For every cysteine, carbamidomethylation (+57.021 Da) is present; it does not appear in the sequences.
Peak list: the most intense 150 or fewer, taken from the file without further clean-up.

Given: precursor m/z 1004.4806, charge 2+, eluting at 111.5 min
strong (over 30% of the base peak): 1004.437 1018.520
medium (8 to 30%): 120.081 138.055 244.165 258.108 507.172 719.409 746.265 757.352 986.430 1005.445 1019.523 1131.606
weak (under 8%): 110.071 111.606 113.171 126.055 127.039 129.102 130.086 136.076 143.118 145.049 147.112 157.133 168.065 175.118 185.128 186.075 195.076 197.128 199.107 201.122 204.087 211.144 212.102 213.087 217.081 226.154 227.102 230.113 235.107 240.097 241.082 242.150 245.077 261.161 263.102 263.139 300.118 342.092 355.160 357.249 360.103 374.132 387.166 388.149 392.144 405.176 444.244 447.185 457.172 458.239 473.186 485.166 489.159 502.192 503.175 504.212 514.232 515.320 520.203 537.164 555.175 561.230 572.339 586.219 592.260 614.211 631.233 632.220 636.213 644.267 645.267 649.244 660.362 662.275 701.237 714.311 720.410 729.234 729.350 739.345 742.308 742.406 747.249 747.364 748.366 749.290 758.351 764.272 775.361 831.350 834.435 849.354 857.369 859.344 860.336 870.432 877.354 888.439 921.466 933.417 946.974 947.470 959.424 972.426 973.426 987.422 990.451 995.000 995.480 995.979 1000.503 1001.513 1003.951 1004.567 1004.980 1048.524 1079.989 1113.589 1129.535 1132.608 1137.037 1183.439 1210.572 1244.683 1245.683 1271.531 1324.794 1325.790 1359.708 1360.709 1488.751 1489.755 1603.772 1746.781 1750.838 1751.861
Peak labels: 147.112 y(1) +K, 244.165 y(2) +P, 357.249 y(3) +L, 515.320 y(5) +GT, 572.339 y(6) +G, 719.409 y(7) +F, 834.435 y(8) +D, 921.466 y(9) +S, 1018.520 y(10) +P, 1131.606 y(11) +L, 1244.683 y(12) +I, 1359.708 y(13) +D, 1488.751 y(14) +E, 1603.772 y(15) +D, 1750.838 y(16) +F, 258.108 b(2) +QE, 405.176 b(3) +F, 520.203 b(4) +D, 649.244 b(5) +E, 764.272 b(6) +D, 877.354 b(7) +I, 990.451 b(8) +L, 129.102 y(1)-H2O, 130.086 y(1)-NH3, 226.154 y(2)-H2O, 1000.503 y(10)-H2O, 1113.589 y(11)-H2O, 240.097 b(2)-H2O, 241.082 b(2)-NH3, 387.166 b(3)-H2O, 388.149 b(3)-NH3, 502.192 b(4)-H2O, 503.175 b(4)-NH3, 631.233 b(5)-H2O, 632.220 b(5)-NH3, 746.265 b(6)-H2O, 747.249 b(6)-NH3, 859.344 b(7)-H2O, 860.336 b(7)-NH3, 972.426 b(8)-H2O, 1271.531 b(11)-H2O, 1746.781 b(16)-H2O, 230.113 a(2), 995.480 parent-H2O^2, 211.144 int(LP), 217.081 int(DE-CO), 235.107 int(FD-CO), 245.077 int(DE), 263.102 int(FD), 300.118 int(PSD), 342.092 int(DED-H2O), 360.103 int(DED), 374.132 int(EFD-H2O), 392.144 int(EFD), 447.185 int(PSDF), 473.186 int(DEDI), 504.212 int(PSDFG), 507.172 int(FDED), 561.230 int(PSDFGG), 120.081 immonium F, 720.410 y(7) M+1, 973.426 b(8)-H2O M+1, 995.979 parent-H2O^2 M+1, 1001.513 y(10)-H2O M+1, 1019.523 y(10) M+1, 1132.608 y(11) M+1, 1245.683 y(12) M+1, 1360.709 y(13) M+1, 1489.755 y(14) M+1
Matches:
  QEFDEDILPSDFGGTLPK, probability 0.99
Mods: none
Error: -0.3 ppm
Cleavages seen: 15 of 17
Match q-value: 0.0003
Neutral mass: 2006.947 Da
Cleavage: one end was not made by the enzyme
Order not fixed by the main ion series: Q1-E2, G14-T15

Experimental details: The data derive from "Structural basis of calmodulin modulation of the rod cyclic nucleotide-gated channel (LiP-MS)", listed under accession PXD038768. The sample was obtained from Bos taurus. Digest: trypsin. The peptide ions were fragmented by HCD; the mass spectrometer was Orbitrap Exploris 480.